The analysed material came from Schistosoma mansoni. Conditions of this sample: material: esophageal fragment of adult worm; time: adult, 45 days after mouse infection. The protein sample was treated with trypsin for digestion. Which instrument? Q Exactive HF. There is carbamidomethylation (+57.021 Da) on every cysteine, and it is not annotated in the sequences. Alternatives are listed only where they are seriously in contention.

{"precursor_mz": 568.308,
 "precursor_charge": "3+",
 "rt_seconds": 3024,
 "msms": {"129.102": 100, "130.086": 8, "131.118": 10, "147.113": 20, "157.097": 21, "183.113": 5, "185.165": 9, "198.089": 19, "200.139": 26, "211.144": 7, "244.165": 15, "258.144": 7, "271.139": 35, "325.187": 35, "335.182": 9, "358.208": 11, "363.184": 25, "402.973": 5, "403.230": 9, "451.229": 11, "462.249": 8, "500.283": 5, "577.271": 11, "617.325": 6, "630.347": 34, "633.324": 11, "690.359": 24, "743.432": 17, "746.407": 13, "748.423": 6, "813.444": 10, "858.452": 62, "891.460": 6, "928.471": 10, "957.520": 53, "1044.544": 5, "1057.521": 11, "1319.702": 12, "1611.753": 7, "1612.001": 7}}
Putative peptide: GVNLPGAHVDLPAVSEK
ID confidence: very high
Mods: none
Calculated monoisotopic mass: 1701.9050 Da
Matched intensity: 66%
Cleavages seen: 10 of 16
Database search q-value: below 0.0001
Source protein: Pyruvate kinase (A0A3Q0KH21)
Location: 220-236
Observed mass: 1701.902 Da
Residues the ladder does not order: G1-V2, P5-H8, P12-A13, S15-E16
Peak annotations: y1 +K = 147.113 | y3 +SE = 363.184 | y4 +V = 462.249 | y6 +PA = 630.347 | y7 +L = 743.432 | y8 +D = 858.452 | y9 +V = 957.520 | y13 = 1319.702 | b2 +GV = 157.097 | b3 +N = 271.139 | b8 = 746.407 | y1-17 = 130.086 | y2-18 = 258.144 | a2 = 129.102 | internal LP = 211.144 | internal NLP = 325.187 | internal PGAHVD = 577.271